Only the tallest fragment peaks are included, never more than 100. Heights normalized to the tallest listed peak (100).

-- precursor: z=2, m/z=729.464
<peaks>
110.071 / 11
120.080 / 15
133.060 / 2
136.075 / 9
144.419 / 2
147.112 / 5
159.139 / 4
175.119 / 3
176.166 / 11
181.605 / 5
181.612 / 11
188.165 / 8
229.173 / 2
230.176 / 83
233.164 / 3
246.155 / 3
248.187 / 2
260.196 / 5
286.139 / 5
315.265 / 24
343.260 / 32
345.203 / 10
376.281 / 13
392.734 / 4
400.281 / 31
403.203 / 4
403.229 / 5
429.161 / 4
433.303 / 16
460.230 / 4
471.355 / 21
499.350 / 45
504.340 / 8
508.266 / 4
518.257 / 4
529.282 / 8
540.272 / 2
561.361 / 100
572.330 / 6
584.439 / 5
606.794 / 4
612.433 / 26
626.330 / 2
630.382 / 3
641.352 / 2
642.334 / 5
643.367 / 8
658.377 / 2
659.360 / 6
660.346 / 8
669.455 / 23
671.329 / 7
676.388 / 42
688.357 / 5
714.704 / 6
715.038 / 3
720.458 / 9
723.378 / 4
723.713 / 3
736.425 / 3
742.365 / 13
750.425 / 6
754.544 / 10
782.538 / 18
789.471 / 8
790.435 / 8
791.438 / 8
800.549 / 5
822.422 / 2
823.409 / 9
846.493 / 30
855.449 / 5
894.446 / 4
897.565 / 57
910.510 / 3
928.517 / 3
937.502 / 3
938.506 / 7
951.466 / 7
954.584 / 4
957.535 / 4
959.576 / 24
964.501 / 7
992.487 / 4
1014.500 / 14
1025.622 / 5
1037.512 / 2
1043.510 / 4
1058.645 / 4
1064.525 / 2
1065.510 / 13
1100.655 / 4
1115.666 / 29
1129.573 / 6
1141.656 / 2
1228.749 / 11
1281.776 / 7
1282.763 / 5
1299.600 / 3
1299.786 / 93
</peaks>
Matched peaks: 561.361 [y4] | 897.565 [b7] | 499.350 [b3] | 676.388 [y5] | 343.260 [b1] | 400.281 [b2] | 846.493 [y7] | 1115.666 [y10] | 612.433 [b4] | 315.265 [a1] | 959.576 [y8] | 669.455 [b5] | 471.355 [a3] | 782.538 [b6] | 433.303 [y2] | 376.281 [y1] | 754.544 [a6] | 720.458 [precursor-H2O^2] | 789.471 [y6] | 504.340 [y3] | 659.360 [y5-NH3] | 584.439 [a4] | 1025.622 [b9] | 954.584 [b8] | 1058.645 [y9]
Possible identities: {"[TMT6plex]-IGVLGLN[Deamidated]GAGK[TMT6plex]": 0.99}
Formula: C60[13C]8H118N14[15N]2O18 | Monoisotopic mass: 1456.9019 Da | Explained intensity: 51% | Protein: Energy-dependent translational throttle protein EttA (ettA, P0A9W4) | Location: 35-45 | Organism: Escherichia coli | Neutral mass: 1456.913 Da

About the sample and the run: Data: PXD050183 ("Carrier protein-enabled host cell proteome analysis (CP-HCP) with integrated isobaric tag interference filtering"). Biological source: Escherichia coli. DH5-alpha E. coli grown in LB, lysed, trypsin-digested, TMT-labelled and multiplexed with varying carrier proteome and BSA; analysed on Orbitrap Fusion by data-dependent MS2 or SPS-MS3 with real-time search. Conditions of this sample: strain: DH5-alpha; material: cell lysate digest; medium: LB broth. Proteins were digested with trypsin. MS instrument: Orbitrap Fusion | fragmentation: HCD.